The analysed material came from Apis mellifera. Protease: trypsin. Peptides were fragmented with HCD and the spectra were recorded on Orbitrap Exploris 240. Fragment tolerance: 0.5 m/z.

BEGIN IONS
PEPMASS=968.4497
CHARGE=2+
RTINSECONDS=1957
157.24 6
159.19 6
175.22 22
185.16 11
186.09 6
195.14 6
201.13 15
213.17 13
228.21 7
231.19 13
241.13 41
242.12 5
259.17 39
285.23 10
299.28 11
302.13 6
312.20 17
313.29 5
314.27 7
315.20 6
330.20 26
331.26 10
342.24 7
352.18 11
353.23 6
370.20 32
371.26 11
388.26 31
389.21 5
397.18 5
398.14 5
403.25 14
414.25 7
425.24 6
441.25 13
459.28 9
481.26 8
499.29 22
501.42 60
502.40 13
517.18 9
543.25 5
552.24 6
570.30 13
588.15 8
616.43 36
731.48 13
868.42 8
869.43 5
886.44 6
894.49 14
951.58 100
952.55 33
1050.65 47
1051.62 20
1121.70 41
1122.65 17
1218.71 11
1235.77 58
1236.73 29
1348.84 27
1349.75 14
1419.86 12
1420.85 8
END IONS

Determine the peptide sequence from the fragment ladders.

The precursor sits at m/z 968.4497 with charge 2+, so the neutral mass is 1934.885 Da.

The y series is read from the C-terminus and starts from water plus a proton (19.018):
y1 175.22: +156.20 = R
y ion 501.42: +326.20 = a mass that would fit Y + Y
y ion 616.43: +115.01 = D
y ion 731.48: +115.05 = D
y ion 894.49: +163.01 = Y
y ion 951.58: +57.09 = G
y ion 1050.65: +99.07 = V
y ion 1121.70: +71.05 = A
y ion 1235.77: +114.07 = N
y ion 1348.84: +113.07 = L/I
y ion 1419.86: +71.02 = A
From: last y ion; to: whole peptide (MH+); difference: 516.03 = a stretch that the mass alone does not identify

The b-ion series, read from the N-terminus, with a start of 1.007 (one proton):
b2 259.17: +258.16 = a mass that would fit E + E
b4 517.18: +258.01 = a mass that would fit E + E
b ion 886.44: +369.26 = a stretch that the mass alone does not identify

Combined: <gap 258.16><gap 258.01>ALNAVGYDD<gap 326.20>R. These steps give only the mass of each gap. L is written for L/I.

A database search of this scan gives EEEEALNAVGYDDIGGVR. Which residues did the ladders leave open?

EE accounts for the 258.16 gap (calc. 258.085).
EE accounts for the 258.01 gap (calc. 258.085).
IGGV accounts for the 326.20 gap (calc. 326.195).
Its calculated mass is 1934.886 Da, and the precursor gives 1934.885.

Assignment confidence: 0.99
What each peak is: y_1-H2O+ 157.24; y_1+ 175.22; a_2+ 231.19; b_2-H2O+ 241.13; b_2+ 259.17; y_3-NH3+ 314.27; b_3-H2O+ 370.20; b_3-H2O+ isotope 371.26; b_3+ or y_4+ 388.26; b_4-H2O+ 499.29; y_5+ 501.42; y_5+ isotope 502.40; b_4+ 517.18; b_5-H2O+ 570.30; y_6+ 616.43; y_7+ 731.48; b_8-H2O+ 868.42; b_8+ 886.44; y_8+ 894.49; y_9+ 951.58; y_9+ isotope 952.55; y_10+ 1050.65; y_10+ isotope 1051.62; y_11+ 1121.70; y_11+ isotope 1122.65; y_12-NH3+ 1218.71; y_12+ 1235.77; y_12+ isotope 1236.73; y_13+ 1348.84; y_13+ isotope 1349.75; y_14+ 1419.86; y_14+ isotope 1420.85